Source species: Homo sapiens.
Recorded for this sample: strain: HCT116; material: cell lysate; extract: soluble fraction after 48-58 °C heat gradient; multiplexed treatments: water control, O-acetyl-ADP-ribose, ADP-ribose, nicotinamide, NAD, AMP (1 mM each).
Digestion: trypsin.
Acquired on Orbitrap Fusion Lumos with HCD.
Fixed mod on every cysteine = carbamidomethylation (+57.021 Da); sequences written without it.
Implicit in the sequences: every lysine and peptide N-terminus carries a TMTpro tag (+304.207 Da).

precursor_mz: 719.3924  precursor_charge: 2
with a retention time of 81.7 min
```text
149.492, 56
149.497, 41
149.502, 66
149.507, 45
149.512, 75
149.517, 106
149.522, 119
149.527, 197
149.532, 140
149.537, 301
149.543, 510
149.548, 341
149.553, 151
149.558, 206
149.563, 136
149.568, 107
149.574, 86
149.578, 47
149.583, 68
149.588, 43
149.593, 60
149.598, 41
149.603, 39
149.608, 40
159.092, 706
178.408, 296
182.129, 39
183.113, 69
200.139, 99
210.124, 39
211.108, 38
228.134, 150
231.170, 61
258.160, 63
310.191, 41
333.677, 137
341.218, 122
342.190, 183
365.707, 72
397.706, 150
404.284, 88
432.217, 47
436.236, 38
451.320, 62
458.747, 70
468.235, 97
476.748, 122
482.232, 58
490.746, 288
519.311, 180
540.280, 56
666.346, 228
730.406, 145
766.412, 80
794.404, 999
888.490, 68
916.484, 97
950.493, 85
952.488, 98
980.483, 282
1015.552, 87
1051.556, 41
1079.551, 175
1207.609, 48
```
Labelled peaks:
159.092: imm(W)
231.170: y2
341.218: y3-H2O
404.284: b1
519.311: b2
666.346: b3
730.406: b4-CH4SO
766.412: a4
794.404: b4
916.484: b5-CH4SO
952.488: a5
980.483: b5
1015.552: b6-CH4SO
1051.556: a6
1079.551: b6
1207.609: b7
Suggested sequence: VDM[Oxidation]QWVQVL, 99%
Modified residues: oxidation on M3
Elemental formula: C59[13C]7H105N13[15N]2O18S
Precursor mass error: +3.1 ppm
Intensity explained: 39%
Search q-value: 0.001
Protein match: Bifunctional 3'-phosphoadenosine 5'-phosphosulfate synthase 1 (PAPSS1, O43252)
Protein positions: 262-270
Protein's organism: Homo sapiens